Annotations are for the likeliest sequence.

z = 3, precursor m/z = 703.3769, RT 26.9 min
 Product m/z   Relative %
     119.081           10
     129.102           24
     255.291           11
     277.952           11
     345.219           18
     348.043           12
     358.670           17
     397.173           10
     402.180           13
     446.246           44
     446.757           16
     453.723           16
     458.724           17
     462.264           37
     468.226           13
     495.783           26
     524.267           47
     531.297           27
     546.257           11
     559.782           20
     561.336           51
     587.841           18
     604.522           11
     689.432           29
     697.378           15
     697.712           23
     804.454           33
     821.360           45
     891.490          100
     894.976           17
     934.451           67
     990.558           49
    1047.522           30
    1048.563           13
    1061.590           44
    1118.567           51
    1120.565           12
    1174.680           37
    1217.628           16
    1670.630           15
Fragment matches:
ion	m/z
y6++	345.219
b6-H2O++	402.180
y8++	446.246
b7-H2O++	458.724
y4	462.264
y9++	495.783
b8++	524.267
y10++	531.297
b4	546.257
b9++	559.782
y5	561.336
y11++	587.841
y6	689.432
parent-H2O+++	697.378
parent-NH3+++	697.712
y7	804.454
b6	821.360
y8	891.490
y16++	894.976
b7	934.451
y9	990.558
b8	1047.522
y10	1061.590
b9	1118.567
y11	1174.680
b10	1217.628
ID: YRPEC[Propionamide]TILAVSDKVSTVR
Confidence: 0.70

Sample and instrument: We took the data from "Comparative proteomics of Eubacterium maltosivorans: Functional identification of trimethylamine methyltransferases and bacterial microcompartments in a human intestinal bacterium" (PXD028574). Source organism: Eubacterium maltosivorans. Sample details: material: cells; medium: basal medium with 2.5 g/L peptone and 2.5 g/L yeast extract; treatment: carnitine; dose: 20 mM; time: late exponential phase. Cleaved with trypsin. Which instrument and fragmentation? Orbitrap Exploris 480 and HCD.